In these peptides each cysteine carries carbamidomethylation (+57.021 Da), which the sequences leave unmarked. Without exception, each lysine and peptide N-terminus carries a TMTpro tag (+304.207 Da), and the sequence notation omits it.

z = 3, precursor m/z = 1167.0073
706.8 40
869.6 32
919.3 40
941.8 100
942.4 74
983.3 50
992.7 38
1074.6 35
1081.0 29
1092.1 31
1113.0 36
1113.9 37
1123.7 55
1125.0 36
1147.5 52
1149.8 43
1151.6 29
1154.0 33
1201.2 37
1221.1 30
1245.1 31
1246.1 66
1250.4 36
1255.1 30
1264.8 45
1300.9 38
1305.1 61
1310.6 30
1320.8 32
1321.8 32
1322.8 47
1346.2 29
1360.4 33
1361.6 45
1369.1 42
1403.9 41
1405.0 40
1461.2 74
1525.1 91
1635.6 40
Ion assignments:
mz,ion
992.7,y6
1320.8,y9 +QSI
869.6,b11 2+
919.3,b12 2+ +V
983.3,b13 2+ +Q
1154.0,b16 2+ +TIQ
1305.1,b19 2+ +SIT
1369.1,b20 2+ +Q
1461.2,b22 2+ +AL
1525.1,b23 2+ +Q
1081.0,b15-H2O 2+
1321.8,y9 M+1
Matches:
* TKEEVAGTLEAVQTIQSITQALQK - 90%
Molecular formula: C135[13C]21H267N33[15N]6O49
Calculated mass: 3498.0126 Da
Explained intensity: 32%
Cleavages seen: 10 of 23
Source protein: F-BAR domain only protein 2 (FCHO2, Q0JRZ9)
Location: 115-138
Measured neutral mass: 3498.000 Da
Stretches of unproven order: T1-A11, T14-I15, S17-I18, A21-L22

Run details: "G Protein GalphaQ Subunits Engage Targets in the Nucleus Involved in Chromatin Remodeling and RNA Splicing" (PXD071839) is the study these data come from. Biological source: Homo sapiens. Sample conditions: strain: HEK293A; material: cells; extract: streptavidin pulldown of biotinylated proteins; multiplexed conditions: Galphaq(Q209L)-TurboID, Galphaq(wild type)-TurboID, TurboID-CaaX control. enzyme=trypsin. Data were collected with CID fragmentation on Orbitrap Fusion. Fragment masses are of low resolution, good to about 0.5 m/z.